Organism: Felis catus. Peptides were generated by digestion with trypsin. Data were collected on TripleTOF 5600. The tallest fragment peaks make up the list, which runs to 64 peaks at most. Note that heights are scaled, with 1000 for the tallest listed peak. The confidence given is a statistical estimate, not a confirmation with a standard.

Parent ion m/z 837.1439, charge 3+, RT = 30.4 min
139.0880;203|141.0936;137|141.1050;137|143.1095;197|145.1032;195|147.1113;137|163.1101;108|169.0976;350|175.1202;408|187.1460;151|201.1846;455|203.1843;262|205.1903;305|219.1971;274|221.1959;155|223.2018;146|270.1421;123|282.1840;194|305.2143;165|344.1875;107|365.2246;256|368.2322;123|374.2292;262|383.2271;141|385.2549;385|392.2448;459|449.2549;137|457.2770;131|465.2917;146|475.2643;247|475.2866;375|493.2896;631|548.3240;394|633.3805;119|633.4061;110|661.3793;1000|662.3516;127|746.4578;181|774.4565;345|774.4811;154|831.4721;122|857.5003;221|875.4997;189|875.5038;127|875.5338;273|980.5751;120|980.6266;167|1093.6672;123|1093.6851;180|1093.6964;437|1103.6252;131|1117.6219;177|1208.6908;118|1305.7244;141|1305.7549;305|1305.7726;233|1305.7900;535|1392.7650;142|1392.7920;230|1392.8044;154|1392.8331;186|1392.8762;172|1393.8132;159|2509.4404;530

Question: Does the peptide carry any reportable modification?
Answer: Yes, an iTRAQ 8-plex tag on the N-terminus and an iTRAQ 8-plex tag on K13.

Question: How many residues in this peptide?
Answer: 17 residues.

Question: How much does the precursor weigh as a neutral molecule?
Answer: The value is 2508.410 Da, the product of (m/z − 1.00728) and 3.

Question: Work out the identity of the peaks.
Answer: 175.1202 (y1 +R); 385.2549 (y3 +PL); 548.3240 (y4 +Y); 980.6266 (y5 +K[iTRAQ8plex]); 1093.6964 (y6 +I); 1305.7900 (y8 +PD); 1392.8044 (y9 +S); 392.2448 (b1 +[iTRAQ8plex]-S); 493.2896 (b2 +T); 661.3793 (b4 +PA); 774.4565 (b5 +I); 875.5038 (b6 +T); 1117.6219 (b8 +LE); 368.2322 (y3-NH3); 475.2866 (b2-H2O); 857.5003 (b6-H2O); 465.2917 (a2); 633.3805 (a4); 831.4721 (prec-NH3^3+); 2509.4404 (prec); 169.0976 (int(PA)); 270.1421 (int(TPA)); 383.2271 (int(TPAI)); 1393.8132 (y9 isotope)

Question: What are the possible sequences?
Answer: [iTRAQ8plex]-STPAITLESPDIK[iTRAQ8plex]YPLR (prob. 0.90)

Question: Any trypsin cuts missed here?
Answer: Count: 1. Location: after K13.

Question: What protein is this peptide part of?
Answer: NADH-cytochrome b5 reductase (CYB5R3, A0A1W7GKK0), residues 7 to 23; number of other genes with the same peptide: 1.

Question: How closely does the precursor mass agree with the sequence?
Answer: The deviation from the calculated m/z of 837.1544 is -12.5 ppm.